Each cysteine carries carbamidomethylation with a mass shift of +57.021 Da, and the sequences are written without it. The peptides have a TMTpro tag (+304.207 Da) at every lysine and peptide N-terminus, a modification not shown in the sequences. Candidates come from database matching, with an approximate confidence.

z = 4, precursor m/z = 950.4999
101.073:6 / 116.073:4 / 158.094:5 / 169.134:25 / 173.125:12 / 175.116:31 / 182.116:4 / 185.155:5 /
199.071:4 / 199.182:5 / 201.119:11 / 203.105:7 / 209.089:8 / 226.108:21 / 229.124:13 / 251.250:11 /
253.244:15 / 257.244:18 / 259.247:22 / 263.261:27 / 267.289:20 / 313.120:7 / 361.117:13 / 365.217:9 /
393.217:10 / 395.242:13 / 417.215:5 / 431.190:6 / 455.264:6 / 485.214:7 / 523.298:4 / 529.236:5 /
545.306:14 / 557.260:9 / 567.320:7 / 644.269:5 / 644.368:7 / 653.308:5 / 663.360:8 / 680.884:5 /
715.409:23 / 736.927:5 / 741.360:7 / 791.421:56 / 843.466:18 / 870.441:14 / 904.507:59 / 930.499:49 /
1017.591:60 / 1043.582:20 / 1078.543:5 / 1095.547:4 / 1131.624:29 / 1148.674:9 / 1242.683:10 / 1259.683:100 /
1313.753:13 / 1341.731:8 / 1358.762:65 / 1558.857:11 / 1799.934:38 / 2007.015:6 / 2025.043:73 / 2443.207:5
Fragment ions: y1 +R at 175.116, y4 +EQL at 545.306, y5 +V at 644.368, y6 +A at 715.409, y7 +Q at 843.466, y8 +S at 930.499, y9 +L at 1043.582, y16 at 1799.934, y18 +PQ at 2025.043, b3 +QTE at 663.360, b4 +Q at 791.421, b5 +L at 904.507, b6 +L at 1017.591, b7 +N at 1131.624, b8 +Q at 1259.683, b9 +V at 1358.762, b11 +LS at 1558.857, y1-NH3 at 158.094, y18-H2O at 2007.015, b8-NH3 at 1242.683, b9-NH3 at 1341.731, int(CAE) at 361.117, int(LNQV) at 455.264, int(QPVC) at 485.214, int(PVCAES) at 644.269, int(PQPVCA) at 653.308
Hits:
1. QTEQLLNQVLSSEPQPVCAESLLSQAVEQLR	0.99
Formula: C156[13C]7H273N43[15N]2O56S
Theoretical neutral mass: 3797.9794 Da
Error: -2.3 ppm
Share of listed intensity explained: 66%
Bond coverage: 17 of 30
Order not shown by the fragments: Q1-E3, L10-S11, S12-E13, P14-Q15, P16-L22, E28-L30

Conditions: This sample is of Cricetulus griseus origin. Sample conditions: run type: fraction series; strain: CHO-K1 GS; material: cells; extract: tryptic peptides, high pH reversed-phase fraction; fraction: fraction 3. Peptides were generated by digestion with trypsin. Data were collected on timsTOF Pro.